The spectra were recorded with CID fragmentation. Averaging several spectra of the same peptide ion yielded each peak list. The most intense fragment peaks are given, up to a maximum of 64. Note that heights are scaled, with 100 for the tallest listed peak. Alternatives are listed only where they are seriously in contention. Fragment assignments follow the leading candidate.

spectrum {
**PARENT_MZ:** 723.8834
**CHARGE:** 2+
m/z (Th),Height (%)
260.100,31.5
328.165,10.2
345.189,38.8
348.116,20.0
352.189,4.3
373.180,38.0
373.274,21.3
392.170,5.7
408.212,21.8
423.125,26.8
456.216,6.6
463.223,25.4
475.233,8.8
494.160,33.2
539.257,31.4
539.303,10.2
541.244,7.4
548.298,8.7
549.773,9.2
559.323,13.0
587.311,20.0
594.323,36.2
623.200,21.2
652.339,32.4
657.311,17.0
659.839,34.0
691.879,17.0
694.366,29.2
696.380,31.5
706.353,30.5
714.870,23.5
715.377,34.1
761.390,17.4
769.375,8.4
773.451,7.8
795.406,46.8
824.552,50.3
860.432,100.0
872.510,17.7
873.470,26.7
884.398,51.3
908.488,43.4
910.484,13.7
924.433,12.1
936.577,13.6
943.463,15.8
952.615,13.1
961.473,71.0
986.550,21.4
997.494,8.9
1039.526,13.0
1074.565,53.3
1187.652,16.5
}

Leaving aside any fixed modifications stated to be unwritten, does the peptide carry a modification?
No reportable modification.

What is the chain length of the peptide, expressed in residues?
It contains 14 residues.

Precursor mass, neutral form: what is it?
The m/z less the proton mass (1.00728), all multiplied by 2, is 1445.752 Da.

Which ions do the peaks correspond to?
| m/z | ion |
|---|---|
| 860.432 | y8 |
| 961.473 | y9 |
| 1074.565 | y10 |
| 795.406 | b8 |
| 908.488 | b9 |
| 345.189 | a4 |
| 373.180 | b4 |
| 594.323 | y11²⁺ |
| 715.377 | prec-H2O²⁺ iso1 |
| 659.839 | y12²⁺ |
| 652.339 | y6 |
| 260.100 | b3 |
| 539.257 | y5 |
| 706.353 | b7-H2O |
| 714.870 | prec-H2O²⁺ |
| 408.212 | y4 |
| 587.311 | b6 |
| 1187.652 | y11 |
| 943.463 | y9-H2O |
| 1039.526 | b10 |
| 559.323 | a6 |
| 352.189 | internal LTH |

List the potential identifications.
* GAMLLTHALMGFGK [99%]